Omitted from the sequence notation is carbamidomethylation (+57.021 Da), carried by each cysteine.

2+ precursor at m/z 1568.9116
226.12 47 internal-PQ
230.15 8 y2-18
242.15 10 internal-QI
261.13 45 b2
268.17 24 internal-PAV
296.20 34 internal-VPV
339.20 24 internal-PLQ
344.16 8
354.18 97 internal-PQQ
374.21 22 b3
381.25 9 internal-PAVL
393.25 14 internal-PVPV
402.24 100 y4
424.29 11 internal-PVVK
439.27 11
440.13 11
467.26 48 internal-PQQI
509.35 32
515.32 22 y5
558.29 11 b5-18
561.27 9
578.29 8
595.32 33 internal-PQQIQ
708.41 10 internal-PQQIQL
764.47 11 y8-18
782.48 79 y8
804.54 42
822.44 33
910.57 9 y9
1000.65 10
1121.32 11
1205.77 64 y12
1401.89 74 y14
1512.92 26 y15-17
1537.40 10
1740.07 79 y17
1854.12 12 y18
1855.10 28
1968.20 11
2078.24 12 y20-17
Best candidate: IM[+15.9949]LTTPQQIQLNPLQPVPVVKPAVLPGTK (confidence 90%)
PTMs: oxidation on M2
Calculated mass: 3135.8094 Da
Explained intensity: 81%
Bonds covered: 10 of 28
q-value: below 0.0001
Protein: Transcription initiation factor TFIID subunit 4 (TAF4, O00268)
Order not fixed by the main ion series: I1-M2, T4-L11, P13-Q15, P16-V17, P18-V20, P22-V24, P26-K29

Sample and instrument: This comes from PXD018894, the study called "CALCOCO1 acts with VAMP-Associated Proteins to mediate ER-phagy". The sample originates from Homo sapiens. Sample details: strain: Flp-In T-REx HEK293; material: cell lysate; genotype: stable expression of EGFP-CALCOCO1; treatment: bait: EGFP-CALCOCO1; extract: GFP immunoprecipitate. Enzyme used for proteolysis: trypsin. Fragmentation by HCD; spectra measured on Q Exactive.